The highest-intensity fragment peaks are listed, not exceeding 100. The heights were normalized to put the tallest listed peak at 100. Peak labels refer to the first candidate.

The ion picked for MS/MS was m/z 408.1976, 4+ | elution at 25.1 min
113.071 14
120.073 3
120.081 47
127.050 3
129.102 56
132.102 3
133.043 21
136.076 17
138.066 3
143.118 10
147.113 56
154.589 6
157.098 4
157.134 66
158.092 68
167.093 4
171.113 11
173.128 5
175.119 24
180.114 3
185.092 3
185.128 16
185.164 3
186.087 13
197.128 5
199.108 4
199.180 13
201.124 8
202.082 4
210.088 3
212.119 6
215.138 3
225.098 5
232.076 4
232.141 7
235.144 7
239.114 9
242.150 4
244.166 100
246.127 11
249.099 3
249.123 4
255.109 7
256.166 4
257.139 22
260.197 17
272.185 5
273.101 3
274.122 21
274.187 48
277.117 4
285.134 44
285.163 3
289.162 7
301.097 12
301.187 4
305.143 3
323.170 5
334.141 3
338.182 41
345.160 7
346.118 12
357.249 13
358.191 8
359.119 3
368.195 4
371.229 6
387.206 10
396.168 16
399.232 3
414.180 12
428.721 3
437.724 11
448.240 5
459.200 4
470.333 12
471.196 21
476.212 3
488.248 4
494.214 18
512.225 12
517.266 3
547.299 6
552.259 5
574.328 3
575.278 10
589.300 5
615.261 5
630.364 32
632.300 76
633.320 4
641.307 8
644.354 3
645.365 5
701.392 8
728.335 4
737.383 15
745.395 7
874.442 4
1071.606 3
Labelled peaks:
147.113 y1
260.197 y2
737.383 y6
874.442 y7
437.724 y7++
488.248 y8++
285.134 b2
414.180 b3
471.196 b4
129.102 y1-H2O
371.229 y3-H2O
633.320 y5-NH3
428.721 y7-H2O++
396.168 b3-H2O
257.139 a2
334.141 FEG internal
120.081 imm(F)
Potential peptides:
1. HFEGSPTHSNFELK	0.99
Theoretical neutral mass: 1628.7583 Da | Error: +1.8 ppm | Intensity explained: 26% | Backbone bonds with an ion: 8 of 13

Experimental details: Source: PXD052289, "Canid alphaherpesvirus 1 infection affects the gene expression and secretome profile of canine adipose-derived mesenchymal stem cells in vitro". The sample under study is from Canis lupus familiaris. The study asks how infection with canid alphaherpesvirus 1 changes canine adipose-derived mesenchymal stem cells. Cells from six donor dogs were left uninfected or infected, and the proteins they secreted into serum-free medium over 48 hours were profiled by label-free LC-MS/MS. The protease here was trypsin. Data were collected on Q Exactive Plus.